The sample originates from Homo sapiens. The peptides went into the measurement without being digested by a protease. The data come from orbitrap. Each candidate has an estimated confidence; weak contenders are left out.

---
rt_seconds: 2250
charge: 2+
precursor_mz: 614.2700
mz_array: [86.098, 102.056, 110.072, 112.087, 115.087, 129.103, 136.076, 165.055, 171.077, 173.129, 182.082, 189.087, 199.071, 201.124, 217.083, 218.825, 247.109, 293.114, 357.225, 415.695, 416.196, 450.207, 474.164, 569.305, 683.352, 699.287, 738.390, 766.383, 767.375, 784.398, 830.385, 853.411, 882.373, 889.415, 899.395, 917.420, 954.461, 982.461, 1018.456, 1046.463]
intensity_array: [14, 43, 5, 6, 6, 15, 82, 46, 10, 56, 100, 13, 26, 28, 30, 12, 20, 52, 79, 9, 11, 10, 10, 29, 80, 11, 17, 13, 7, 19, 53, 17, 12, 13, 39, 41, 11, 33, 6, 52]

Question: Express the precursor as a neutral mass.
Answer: Take the m/z, subtract 1.00728, multiply what remains by 2, and you get 1226.525 Da.

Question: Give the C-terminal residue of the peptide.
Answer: Y, that is, tyrosine.

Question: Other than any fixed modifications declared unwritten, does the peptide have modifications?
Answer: Yes; oxidation on M7.

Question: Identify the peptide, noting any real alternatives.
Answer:
1. SIRPDNM[Oxidation]SEY [99%]

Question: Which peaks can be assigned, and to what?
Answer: immonium L/I 86.098 | immonium E 102.056 | immonium R-NH3 112.087 | immonium Y 136.076 | a2 173.129 | y1 182.082 | internal SE-CO 189.087 | internal SE-H2O 199.071 | b2 201.124 | internal SE 217.083 | y2-H2O 293.114 | b3 357.225 | b7++ 415.695 | b8-H2O++ 450.207 | internal PDNM[Oxidation] 474.164 | b5 569.305 | b6 683.352 | b7-CH4SO 766.383 | b7 830.385 | b8 917.420 | b9-CH4SO 982.461 | b9 1046.463

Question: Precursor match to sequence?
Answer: The expected m/z is 614.2692, making the error +1.4 ppm.